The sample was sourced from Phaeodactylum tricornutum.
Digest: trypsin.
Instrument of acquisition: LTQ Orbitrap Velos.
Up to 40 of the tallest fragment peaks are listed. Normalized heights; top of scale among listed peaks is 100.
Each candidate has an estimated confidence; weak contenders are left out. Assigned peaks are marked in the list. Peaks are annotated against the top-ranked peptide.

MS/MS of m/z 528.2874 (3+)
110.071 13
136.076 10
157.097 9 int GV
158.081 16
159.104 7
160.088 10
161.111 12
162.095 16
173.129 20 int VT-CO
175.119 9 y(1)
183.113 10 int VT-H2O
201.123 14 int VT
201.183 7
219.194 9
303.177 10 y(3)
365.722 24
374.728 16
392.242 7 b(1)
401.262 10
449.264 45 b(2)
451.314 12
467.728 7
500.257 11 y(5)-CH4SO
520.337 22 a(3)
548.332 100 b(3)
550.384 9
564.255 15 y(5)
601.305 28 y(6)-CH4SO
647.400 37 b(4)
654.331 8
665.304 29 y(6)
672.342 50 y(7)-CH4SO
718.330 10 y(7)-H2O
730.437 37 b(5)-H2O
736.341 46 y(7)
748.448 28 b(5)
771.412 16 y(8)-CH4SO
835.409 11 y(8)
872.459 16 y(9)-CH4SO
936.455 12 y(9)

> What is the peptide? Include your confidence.
[+304.2054]-SGVVTVATNM[+15.9949]AGR (99%)